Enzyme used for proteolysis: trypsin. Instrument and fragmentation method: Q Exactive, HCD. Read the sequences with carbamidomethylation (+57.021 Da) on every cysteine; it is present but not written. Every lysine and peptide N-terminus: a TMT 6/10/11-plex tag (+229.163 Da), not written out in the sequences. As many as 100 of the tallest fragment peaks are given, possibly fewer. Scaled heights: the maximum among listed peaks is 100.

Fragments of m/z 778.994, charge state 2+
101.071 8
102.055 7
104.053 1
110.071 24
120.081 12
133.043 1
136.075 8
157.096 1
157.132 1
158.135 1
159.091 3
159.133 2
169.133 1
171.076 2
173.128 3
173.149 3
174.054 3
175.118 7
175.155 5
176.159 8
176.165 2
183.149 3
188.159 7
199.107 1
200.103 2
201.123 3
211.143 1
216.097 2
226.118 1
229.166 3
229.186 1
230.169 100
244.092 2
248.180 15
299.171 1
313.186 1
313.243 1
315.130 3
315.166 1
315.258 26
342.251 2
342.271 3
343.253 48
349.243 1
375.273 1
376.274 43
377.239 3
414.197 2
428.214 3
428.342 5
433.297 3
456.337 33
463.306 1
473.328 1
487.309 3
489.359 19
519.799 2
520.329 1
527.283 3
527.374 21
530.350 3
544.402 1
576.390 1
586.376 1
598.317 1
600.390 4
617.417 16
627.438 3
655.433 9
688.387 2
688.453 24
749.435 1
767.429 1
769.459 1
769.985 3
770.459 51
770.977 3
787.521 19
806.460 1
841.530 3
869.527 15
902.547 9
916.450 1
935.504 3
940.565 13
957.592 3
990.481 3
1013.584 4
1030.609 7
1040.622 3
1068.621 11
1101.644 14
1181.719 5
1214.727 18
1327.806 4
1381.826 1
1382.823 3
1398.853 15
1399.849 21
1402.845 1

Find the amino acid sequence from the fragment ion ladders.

Precursor m/z 778.994, charge 2+, neutral mass 1555.973 Da.

y ions in order from the C-terminus, measured from water plus a proton (19.018):
y1 376.274: +357.256 = K(+229.16)
y2 489.359: +113.085 = L/I
y3 617.417: +128.058 = Q
y4 688.453: +71.036 = A
y5 787.521: +99.068 = V
y6 902.547: +115.026 = D
y7 1030.609: +128.062 = Q
y8 1101.644: +71.035 = A
y9 1214.727: +113.083 = L/I
From: last y ion; to: whole peptide (MH+); difference: 342.25 = L/I with the terminal +229.16

b ions read from the N-terminal end; the starting point is a proton (1.007):
b1 343.253: +342.246 = L/I with the terminal +229.16
b2 456.337: +113.084 = L/I
b3 527.374: +71.037 = A
b4 655.433: +128.059 = Q
b5 770.459: +115.026 = D
b6 869.527: +99.068 = V
b7 940.565: +71.038 = A
b8 1068.621: +128.056 = Q
Last b ion to MH+ minus water: 470.35 = a mass that would fit K(+229.16) + L/I

Spectrum assigned to ILAQDVAQLK (calc. 1555.970 Da). The masses do not tell L from I, so that choice is not read from the ladders.

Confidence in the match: 0.99
Assigned peaks: 376.274 -> y1; 489.359 -> y2; 617.417 -> y3; 688.453 -> y4; 787.521 -> y5; 902.547 -> y6; 1030.609 -> y7; 1101.644 -> y8; 1214.727 -> y9; 343.253 -> b1; 456.337 -> b2; 527.374 -> b3; 655.433 -> b4; 770.459 -> b5; 869.527 -> b6; 940.565 -> b7; 1068.621 -> b8; 600.390 -> y3-17; 1013.584 -> y7-17; 315.258 -> a1; 428.342 -> a2; 627.438 -> a4; 841.530 -> a6; 1040.622 -> a8; 769.985 -> precursor-18^2+; 200.103 -> int. AQ; 216.097 -> int. QD-28; 244.092 -> int. QD; 299.171 -> int. VAQ; 313.186 -> int. LAQ; 315.130 -> int. AQD; 414.197 -> int. AQDV; 428.214 -> int. LAQD; 101.071 -> imm(Q); 230.169 -> tag ion